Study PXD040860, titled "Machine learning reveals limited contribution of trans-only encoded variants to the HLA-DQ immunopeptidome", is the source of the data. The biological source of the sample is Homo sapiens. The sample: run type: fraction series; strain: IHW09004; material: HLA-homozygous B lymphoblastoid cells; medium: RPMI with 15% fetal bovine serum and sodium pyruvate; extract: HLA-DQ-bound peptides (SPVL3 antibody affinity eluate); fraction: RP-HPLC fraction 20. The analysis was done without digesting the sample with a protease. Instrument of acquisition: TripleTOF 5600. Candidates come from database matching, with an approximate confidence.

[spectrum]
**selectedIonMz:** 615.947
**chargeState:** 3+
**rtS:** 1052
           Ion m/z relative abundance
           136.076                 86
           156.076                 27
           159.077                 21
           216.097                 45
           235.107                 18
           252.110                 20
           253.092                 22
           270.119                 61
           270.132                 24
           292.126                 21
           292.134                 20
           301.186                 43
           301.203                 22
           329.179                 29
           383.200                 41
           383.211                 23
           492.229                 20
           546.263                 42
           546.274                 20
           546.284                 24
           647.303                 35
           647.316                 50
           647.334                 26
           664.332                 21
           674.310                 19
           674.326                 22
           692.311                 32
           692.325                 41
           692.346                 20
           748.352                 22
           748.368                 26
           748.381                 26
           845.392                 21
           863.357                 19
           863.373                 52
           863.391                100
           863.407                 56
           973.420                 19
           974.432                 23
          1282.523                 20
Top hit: TGGIYAEYQDTTYINH
Conf.: 99%
Modifications: none
Formula: C82H116N20O29
Calculated mass: 1844.8217 Da
Matched intensity: 62%
Backbone bonds with an ion: 11 of 15
Taxon: Homo sapiens
Annotated peaks: 863.391 y(7); 136.076 imm(Y); 270.119 y(2); 647.316 y(5); 216.097 b(3); 301.186 a(4); 546.263 y(4); 383.200 y(3); 692.325 b(7); 329.179 b(4); 156.076 y(1); 748.368 y(6); 974.432 y(8)-NH3; 253.092 y(2)-NH3; 845.392 y(7)-H2O; 292.126 internal YQ; 664.332 a(7); 159.077 b(2); 252.110 y(2)-H2O; 674.310 b(7)-H2O; 973.420 y(8)-H2O; 235.107 internal YA